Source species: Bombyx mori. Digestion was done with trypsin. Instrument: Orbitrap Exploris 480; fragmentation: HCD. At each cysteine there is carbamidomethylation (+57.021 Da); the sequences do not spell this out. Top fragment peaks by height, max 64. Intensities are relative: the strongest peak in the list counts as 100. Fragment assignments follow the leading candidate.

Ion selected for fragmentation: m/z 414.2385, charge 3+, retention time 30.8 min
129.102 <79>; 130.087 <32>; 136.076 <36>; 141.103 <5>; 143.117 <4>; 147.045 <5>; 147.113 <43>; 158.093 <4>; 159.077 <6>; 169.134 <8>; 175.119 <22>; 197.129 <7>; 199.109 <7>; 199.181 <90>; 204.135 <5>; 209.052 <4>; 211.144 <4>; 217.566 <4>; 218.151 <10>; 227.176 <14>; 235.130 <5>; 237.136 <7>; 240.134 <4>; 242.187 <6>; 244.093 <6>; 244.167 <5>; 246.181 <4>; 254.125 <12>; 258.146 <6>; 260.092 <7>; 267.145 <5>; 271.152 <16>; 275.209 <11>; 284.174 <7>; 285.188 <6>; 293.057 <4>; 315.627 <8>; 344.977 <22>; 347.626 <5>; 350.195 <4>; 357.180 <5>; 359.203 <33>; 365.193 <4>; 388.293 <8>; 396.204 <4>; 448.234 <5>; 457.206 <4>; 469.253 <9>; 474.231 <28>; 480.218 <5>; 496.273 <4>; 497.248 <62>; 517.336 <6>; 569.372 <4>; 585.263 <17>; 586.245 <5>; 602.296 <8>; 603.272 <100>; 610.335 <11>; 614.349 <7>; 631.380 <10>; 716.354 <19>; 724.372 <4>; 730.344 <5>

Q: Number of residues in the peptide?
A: Residue count: 10.

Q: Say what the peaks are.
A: 129.102 [y1-H2O] | 497.248 [b4] | 147.113 [y1] | 130.087 [y1-NH3] | 271.152 [b2] | 254.125 [b2-NH3] | 275.209 [y2] | 610.335 [b5] | 631.380 [y5] | 469.253 [a4] | 388.293 [y3] | 614.349 [y5-NH3] | 517.336 [y4] | 480.218 [b4-NH3] | 357.180 [EIN internal] | 724.372 [b6] | 350.195 [b3-H2O]

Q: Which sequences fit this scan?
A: NRPEINELKK, 99%

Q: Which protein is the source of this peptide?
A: Enoyl-[acyl-carrier-protein] reductase, mitochondrial (A0A8R2GAA2), residues 207 to 216.

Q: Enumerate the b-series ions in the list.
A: b2, b4, b5 and b6.

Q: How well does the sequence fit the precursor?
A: The calculated m/z is 414.2385, so the error is +0.1 ppm.

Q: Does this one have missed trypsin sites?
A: 1 missed, following K9.